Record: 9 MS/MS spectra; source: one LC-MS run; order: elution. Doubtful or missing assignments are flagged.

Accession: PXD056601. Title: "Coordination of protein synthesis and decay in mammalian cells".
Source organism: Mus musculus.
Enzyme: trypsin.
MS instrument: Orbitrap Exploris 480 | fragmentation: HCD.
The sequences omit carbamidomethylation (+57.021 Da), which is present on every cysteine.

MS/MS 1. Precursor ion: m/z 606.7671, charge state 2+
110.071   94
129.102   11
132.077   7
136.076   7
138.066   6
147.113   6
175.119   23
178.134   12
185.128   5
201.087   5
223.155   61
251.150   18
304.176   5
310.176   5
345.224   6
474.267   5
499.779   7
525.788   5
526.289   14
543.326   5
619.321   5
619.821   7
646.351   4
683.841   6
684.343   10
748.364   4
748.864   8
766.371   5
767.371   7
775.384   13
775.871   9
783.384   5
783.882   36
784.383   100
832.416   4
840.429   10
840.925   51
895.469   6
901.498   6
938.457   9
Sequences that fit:
  NCYEEVKDR: 80%
Observed mass: 1211.520 Da
Matched peaks:
110.071   94 unassigned
129.102   11 unassigned
132.077   7 unassigned
136.076   7 immonium Y
138.066   6 unassigned
147.113   6 unassigned
175.119   23 y1+
178.134   12 unassigned
185.128   5 unassigned
201.087   5 unassigned
223.155   61 unassigned
251.150   18 unassigned
304.176   5 unassigned
310.176   5 unassigned
345.224   6 unassigned
474.267   5 unassigned
499.779   7 unassigned
525.788   5 unassigned
526.289   14 unassigned
543.326   5 unassigned
619.321   5 unassigned
619.821   7 unassigned
646.351   4 y5+
683.841   6 unassigned
684.343   10 unassigned
748.364   4 unassigned
748.864   8 unassigned
766.371   5 unassigned
767.371   7 unassigned
775.384   13 y6+
775.871   9 unassigned
783.384   5 unassigned
783.882   36 unassigned
784.383   100 unassigned
832.416   4 unassigned
840.429   10 unassigned
840.925   51 unassigned
895.469   6 unassigned
901.498   6 unassigned
938.457   9 y7+

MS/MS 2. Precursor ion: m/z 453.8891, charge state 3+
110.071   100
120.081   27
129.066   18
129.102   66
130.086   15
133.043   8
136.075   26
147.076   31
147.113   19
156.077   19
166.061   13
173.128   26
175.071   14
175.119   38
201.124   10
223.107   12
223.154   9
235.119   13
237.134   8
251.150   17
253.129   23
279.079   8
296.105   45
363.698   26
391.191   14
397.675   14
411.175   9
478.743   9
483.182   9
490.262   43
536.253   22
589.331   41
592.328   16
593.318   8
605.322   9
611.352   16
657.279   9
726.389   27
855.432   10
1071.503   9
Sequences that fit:
  SSIDTEHVVSER as its M+1 isotope: 99%
Intensity explained: 51%; Observed mass: 1358.645 Da (M+1 peak)
Matched peaks:
110.071   100 immonium H
120.081   27 unassigned
129.066   18 unassigned
129.102   66 unassigned
130.086   15 unassigned
133.043   8 unassigned
136.075   26 unassigned
147.076   31 a2+
147.113   19 unassigned
156.077   19 unassigned
166.061   13 unassigned
173.128   26 int(SI-CO)
175.071   14 b2+
175.119   38 y1+
201.124   10 int(SI)
223.107   12 unassigned
223.154   9 unassigned
235.119   13 unassigned
237.134   8 int(HV)
251.150   17 unassigned
253.129   23 unassigned
279.079   8 unassigned
296.105   45 unassigned
363.698   26 y6++
391.191   14 y3+
397.675   14 unassigned
411.175   9 unassigned
478.743   9 y8++
483.182   9 int(DTEH)
490.262   43 y4+
536.253   22 y9++
589.331   41 y5+
592.328   16 unassigned
593.318   8 unassigned
605.322   9 unassigned
611.352   16 unassigned
657.279   9 unassigned
726.389   27 y6+
855.432   10 y7+
1071.503   9 y9+

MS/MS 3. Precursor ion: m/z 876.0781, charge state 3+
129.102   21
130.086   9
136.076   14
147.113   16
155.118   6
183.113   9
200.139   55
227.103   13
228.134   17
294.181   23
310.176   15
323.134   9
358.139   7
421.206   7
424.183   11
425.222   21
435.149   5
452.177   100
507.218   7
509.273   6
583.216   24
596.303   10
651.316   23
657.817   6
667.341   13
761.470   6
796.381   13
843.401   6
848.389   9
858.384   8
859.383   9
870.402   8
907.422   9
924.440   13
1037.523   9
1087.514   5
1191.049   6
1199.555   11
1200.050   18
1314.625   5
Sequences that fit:
  NLSEENRDKLDNCLQEASAQYK as its M+1 isotope: 95%
Intensity explained: 48%; Observed mass: 2625.212 Da (M+1 peak)
Matched peaks:
129.102   21 y1-H2O+
130.086   9 y1-NH3+
136.076   14 immonium Y
147.113   16 y1+
155.118   6 unassigned
183.113   9 unassigned
200.139   55 a2+
227.103   13 unassigned
228.134   17 b2+
294.181   23 unassigned
310.176   15 y2+
323.134   9 unassigned
358.139   7 unassigned
421.206   7 y3-NH3+
424.183   11 unassigned
425.222   21 unassigned
435.149   5 unassigned
452.177   100 unassigned
507.218   7 unassigned
509.273   6 y4+
583.216   24 unassigned
596.303   10 y5+
651.316   23 unassigned
657.817   6 b11++
667.341   13 y6+
761.470   6 unassigned
796.381   13 y7+
843.401   6 b7+
848.389   9 unassigned
858.384   8 unassigned
859.383   9 unassigned
870.402   8 unassigned
907.422   9 y8-NH3+
924.440   13 y8+
1037.523   9 y9+
1087.514   5 unassigned
1191.049   6 y20-NH3++
1199.555   11 y20++
1200.050   18 y20++ M+1
1314.625   5 b11+

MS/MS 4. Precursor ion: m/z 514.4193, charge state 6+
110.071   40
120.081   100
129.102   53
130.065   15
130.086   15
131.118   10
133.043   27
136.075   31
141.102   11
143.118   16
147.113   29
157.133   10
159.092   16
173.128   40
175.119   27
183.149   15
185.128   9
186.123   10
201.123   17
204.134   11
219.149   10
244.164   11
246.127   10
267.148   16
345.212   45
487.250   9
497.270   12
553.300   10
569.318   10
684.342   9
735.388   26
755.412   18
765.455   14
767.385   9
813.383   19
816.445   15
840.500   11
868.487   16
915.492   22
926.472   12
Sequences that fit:
  LQMQIGSHEHFNSWNQGFIIHHYAGK as its M+2 isotope: 40%
  VEGISRATIIDLDAHQGNGHERDFMGDK: 5%
Another sequence also explains some of the peaks.
Observed mass: 3080.472 Da (M+2 peak)
Matched peaks (best match):
110.071   40 immonium H
120.081   100 immonium F
129.102   53 y1-H2O+
130.065   15 unassigned
130.086   15 y1-NH3+
131.118   10 unassigned
133.043   27 unassigned
136.075   31 immonium Y
141.102   11 unassigned
143.118   16 unassigned
147.113   29 y1+
157.133   10 unassigned
159.092   16 immonium W
173.128   40 unassigned
175.119   27 unassigned
183.149   15 unassigned
185.128   9 unassigned
186.123   10 y2-H2O+
201.123   17 unassigned
204.134   11 y2+
219.149   10 unassigned
244.164   11 unassigned
246.127   10 unassigned
267.148   16 unassigned
345.212   45 unassigned
487.250   9 unassigned
497.270   12 unassigned
553.300   10 unassigned
569.318   10 unassigned
684.342   9 y12-NH3++
735.388   26 unassigned
755.412   18 unassigned
765.455   14 unassigned
767.385   9 unassigned
813.383   19 unassigned
816.445   15 unassigned
840.500   11 unassigned
868.487   16 unassigned
915.492   22 unassigned
926.472   12 unassigned

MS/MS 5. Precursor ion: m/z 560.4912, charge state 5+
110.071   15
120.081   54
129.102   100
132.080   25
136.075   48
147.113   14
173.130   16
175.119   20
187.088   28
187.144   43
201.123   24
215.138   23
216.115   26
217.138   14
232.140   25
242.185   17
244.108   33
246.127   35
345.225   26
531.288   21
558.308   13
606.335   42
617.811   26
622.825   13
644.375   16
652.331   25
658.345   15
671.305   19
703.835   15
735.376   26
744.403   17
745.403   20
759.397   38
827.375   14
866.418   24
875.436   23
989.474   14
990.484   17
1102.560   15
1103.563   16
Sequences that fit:
  LKISPEQHWDFTAEDLKDLGEIGR as its M+1 isotope: 90%
Intensity explained: 32%; Observed mass: 2797.420 Da (M+1 peak)
Matched peaks:
110.071   15 immonium H
120.081   54 immonium F
129.102   100 unassigned
132.080   25 unassigned
136.075   48 unassigned
147.113   14 unassigned
173.130   16 unassigned
175.119   20 y1+
187.088   28 unassigned
187.144   43 unassigned
201.123   24 unassigned
215.138   23 unassigned
216.115   26 unassigned
217.138   14 unassigned
232.140   25 y2+
242.185   17 b2+
244.108   33 unassigned
246.127   35 unassigned
345.225   26 y3+
531.288   21 y5+
558.308   13 y10++
606.335   42 unassigned
617.811   26 b10++
622.825   13 y11++
644.375   16 y6+
652.331   25 unassigned
658.345   15 y12++
671.305   19 unassigned
703.835   15 unassigned
735.376   26 unassigned
744.403   17 unassigned
745.403   20 unassigned
759.397   38 y7+
827.375   14 unassigned
866.418   24 unassigned
875.436   23 unassigned
989.474   14 unassigned
990.484   17 unassigned
1102.560   15 b9-NH3+
1103.563   16 b9-NH3+ M+1

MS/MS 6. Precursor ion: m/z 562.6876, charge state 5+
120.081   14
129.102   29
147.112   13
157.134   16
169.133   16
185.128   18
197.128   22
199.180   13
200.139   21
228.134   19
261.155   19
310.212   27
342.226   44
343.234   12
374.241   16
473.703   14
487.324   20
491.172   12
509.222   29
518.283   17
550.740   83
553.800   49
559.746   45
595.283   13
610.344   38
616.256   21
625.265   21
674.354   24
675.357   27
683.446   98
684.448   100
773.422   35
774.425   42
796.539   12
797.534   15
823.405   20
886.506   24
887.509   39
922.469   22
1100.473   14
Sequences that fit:
  TSGHDHPDVATMLNILALVYRDQNK as its M+1 isotope: 85%
Intensity explained: 38%; Observed mass: 2808.402 Da (M+1 peak)
Matched peaks:
120.081   14 unassigned
129.102   29 y1-H2O+
147.112   13 y1+
157.134   16 unassigned
169.133   16 unassigned
185.128   18 unassigned
197.128   22 unassigned
199.180   13 unassigned
200.139   21 unassigned
228.134   19 unassigned
261.155   19 y2+
310.212   27 unassigned
342.226   44 unassigned
343.234   12 unassigned
374.241   16 unassigned
473.703   14 b9++
487.324   20 unassigned
491.172   12 unassigned
509.222   29 b10++
518.283   17 y8++
550.740   83 b11-H2O++
553.800   49 y9++
559.746   45 b11++
595.283   13 unassigned
610.344   38 y10++
616.256   21 b12-H2O++
625.265   21 b12++
674.354   24 unassigned
675.357   27 unassigned
683.446   98 unassigned
684.448   100 unassigned
773.422   35 unassigned
774.425   42 unassigned
796.539   12 unassigned
797.534   15 unassigned
823.405   20 y6+
886.506   24 unassigned
887.509   39 unassigned
922.469   22 y7+
1100.473   14 b11-H2O+

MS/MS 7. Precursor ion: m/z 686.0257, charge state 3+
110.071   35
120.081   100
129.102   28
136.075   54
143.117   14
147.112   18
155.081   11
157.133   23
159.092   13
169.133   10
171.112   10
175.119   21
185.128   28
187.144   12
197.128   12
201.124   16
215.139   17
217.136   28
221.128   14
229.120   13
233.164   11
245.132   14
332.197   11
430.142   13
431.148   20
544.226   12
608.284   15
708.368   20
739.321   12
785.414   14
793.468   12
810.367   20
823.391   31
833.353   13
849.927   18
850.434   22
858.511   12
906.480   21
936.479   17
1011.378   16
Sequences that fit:
  ALYPGIQFEIIAMSTTGDK as its M+1 isotope: 85%
Intensity explained: 37%; Observed mass: 2055.055 Da (M+1 peak)
Matched peaks:
110.071   35 unassigned
120.081   100 immonium F
129.102   28 y1-H2O+
136.075   54 immonium Y
143.117   14 unassigned
147.112   18 y1+
155.081   11 unassigned
157.133   23 a2+
159.092   13 unassigned
169.133   10 unassigned
171.112   10 unassigned
175.119   21 unassigned
185.128   28 b2+
187.144   12 unassigned
197.128   12 unassigned
201.124   16 unassigned
215.139   17 unassigned
217.136   28 unassigned
221.128   14 unassigned
229.120   13 unassigned
233.164   11 unassigned
245.132   14 unassigned
332.197   11 unassigned
430.142   13 unassigned
431.148   20 unassigned
544.226   12 unassigned
608.284   15 y6+
708.368   20 unassigned
739.321   12 y7+
785.414   14 unassigned
793.468   12 unassigned
810.367   20 y8+
823.391   31 unassigned
833.353   13 unassigned
849.927   18 unassigned
850.434   22 unassigned
858.511   12 unassigned
906.480   21 unassigned
936.479   17 unassigned
1011.378   16 unassigned

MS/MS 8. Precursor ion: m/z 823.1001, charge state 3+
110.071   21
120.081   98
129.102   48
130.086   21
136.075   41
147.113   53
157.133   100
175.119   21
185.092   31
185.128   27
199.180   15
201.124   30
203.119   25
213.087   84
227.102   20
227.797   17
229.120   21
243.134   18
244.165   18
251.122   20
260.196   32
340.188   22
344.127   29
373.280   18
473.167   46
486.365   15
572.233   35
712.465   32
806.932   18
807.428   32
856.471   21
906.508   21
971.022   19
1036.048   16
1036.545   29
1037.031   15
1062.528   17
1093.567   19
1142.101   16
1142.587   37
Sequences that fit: not identified
Observed mass: 2466.278 Da

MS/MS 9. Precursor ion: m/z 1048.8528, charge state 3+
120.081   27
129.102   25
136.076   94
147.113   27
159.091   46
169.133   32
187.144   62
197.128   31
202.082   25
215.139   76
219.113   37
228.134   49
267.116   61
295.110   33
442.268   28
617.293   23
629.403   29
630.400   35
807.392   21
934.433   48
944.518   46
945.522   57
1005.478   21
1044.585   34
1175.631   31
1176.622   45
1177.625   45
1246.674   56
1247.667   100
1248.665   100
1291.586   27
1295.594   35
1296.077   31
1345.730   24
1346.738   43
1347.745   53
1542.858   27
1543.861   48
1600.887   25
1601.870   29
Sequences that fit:
  TLVQLPTSSMLLYYFDHEAPFGPEEMK as its M+1 isotope: 60%
Observed mass: 3143.537 Da (M+1 peak)
Matched peaks:
120.081   27 immonium F
129.102   25 y1-H2O+
136.076   94 immonium Y
147.113   27 y1+
159.091   46 unassigned
169.133   32 unassigned
187.144   62 a2+
197.128   31 b2-H2O+
202.082   25 unassigned
215.139   76 b2+
219.113   37 unassigned
228.134   49 unassigned
267.116   61 unassigned
295.110   33 unassigned
442.268   28 b4+
617.293   23 int(PTSSML)
629.403   29 unassigned
630.400   35 unassigned
807.392   21 unassigned
934.433   48 y8+
944.518   46 unassigned
945.522   57 unassigned
1005.478   21 y9+
1044.585   34 unassigned
1175.631   31 unassigned
1176.622   45 unassigned
1177.625   45 unassigned
1246.674   56 unassigned
1247.667   100 unassigned
1248.665   100 unassigned
1291.586   27 unassigned
1295.594   35 unassigned
1296.077   31 unassigned
1345.730   24 unassigned
1346.738   43 unassigned
1347.745   53 unassigned
1542.858   27 unassigned
1543.861   48 unassigned
1600.887   25 unassigned
1601.870   29 unassigned